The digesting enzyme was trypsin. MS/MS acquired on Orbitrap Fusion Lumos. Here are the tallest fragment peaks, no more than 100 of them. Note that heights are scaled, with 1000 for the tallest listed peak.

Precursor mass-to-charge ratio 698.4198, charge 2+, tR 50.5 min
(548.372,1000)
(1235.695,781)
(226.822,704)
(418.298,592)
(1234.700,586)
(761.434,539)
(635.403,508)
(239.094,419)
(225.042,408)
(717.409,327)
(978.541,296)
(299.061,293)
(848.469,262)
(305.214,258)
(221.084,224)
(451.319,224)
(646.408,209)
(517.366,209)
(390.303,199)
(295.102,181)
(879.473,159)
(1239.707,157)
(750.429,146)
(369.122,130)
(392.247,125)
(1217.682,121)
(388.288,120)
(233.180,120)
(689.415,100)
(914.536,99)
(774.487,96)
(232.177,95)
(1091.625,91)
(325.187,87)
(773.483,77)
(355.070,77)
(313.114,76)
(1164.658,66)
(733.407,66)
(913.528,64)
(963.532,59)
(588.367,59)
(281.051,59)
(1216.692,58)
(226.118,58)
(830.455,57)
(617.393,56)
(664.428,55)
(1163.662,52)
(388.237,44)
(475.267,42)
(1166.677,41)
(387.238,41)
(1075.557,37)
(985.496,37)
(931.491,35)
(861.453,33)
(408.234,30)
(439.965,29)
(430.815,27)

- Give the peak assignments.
  y1 = 451.319, y2 = 548.372, y3 = 635.403, y4 = 750.429, y5 = 879.473, y6 = 978.541, b1 = 418.298, b2 = 517.366, b3 = 646.408, b4 = 761.434, b5 = 848.469, y3-H2O = 617.393, y4-NH3 = 733.407, b5-H2O = 830.455, a1 = 390.303, parent-H2O 2+ = 689.415, cleaved tag = 305.214

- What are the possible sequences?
  [TMTpro]-IVEDSPK[TMTpro]
Confidence: firm
Alternatives: -

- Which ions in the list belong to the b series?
  b1, b2, b3, b4 and b5.

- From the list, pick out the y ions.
  y1, y2, y3, y4, y5 and y6.

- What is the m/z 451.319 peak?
  m/z 451.319 is assigned as y1, that is, the last residue (K), charge 1+.

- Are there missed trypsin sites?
  No.